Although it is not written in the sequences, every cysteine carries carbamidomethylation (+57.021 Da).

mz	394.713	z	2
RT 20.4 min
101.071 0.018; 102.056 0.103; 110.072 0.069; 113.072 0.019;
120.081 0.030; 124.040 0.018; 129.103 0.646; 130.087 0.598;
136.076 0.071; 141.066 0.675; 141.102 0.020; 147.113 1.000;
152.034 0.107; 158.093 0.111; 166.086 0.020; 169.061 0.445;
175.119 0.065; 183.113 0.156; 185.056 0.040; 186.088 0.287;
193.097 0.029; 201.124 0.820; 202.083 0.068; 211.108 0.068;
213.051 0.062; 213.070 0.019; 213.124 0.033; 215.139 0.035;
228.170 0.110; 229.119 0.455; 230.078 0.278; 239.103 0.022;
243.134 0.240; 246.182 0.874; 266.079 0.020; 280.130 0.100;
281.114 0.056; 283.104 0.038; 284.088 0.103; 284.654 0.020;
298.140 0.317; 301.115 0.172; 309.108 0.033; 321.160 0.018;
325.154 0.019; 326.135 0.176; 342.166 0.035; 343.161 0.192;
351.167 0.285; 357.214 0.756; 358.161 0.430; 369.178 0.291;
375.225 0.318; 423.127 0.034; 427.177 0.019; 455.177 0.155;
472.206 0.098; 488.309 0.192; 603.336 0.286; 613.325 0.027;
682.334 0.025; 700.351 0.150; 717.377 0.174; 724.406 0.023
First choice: ANDIEVK
Certainty: 0.99
Formula: C33H57N9O13 | Explained intensity: 74% | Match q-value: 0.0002 | Protein: Do family serine endopeptidase (FUT82_02860, A0A0B7GXS8) | Protein positions: 148-154
Identified fragments: {"imm(E)": 102.056, "y1-H2O": 129.103, "y1-NH3": 130.087, "y1": 147.113, "a2": 158.093, "b2-NH3": 169.061, "b2": 186.088, "int. DI-CO": 201.124, "int. ND-CO": 202.083, "int. IE-CO": 215.139, "y2-H2O": 228.170, "int. DI": 229.119, "int. ND": 230.078, "int. IE": 243.134, "y2": 246.182, "b3-H2O": 283.104, "b3-NH3": 284.088, "b3": 301.115, "int. NDI": 343.161, "y3-H2O": 357.214, "int. DIE": 358.161, "y3": 375.225, "int. NDIE": 472.206, "y4": 488.309, "y5": 603.336, "y6-NH3": 700.351, "y6": 717.377}

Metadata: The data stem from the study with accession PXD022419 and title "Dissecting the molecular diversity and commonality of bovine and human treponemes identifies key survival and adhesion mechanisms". enzyme=trypsin. Acquisition was done on Q Exactive.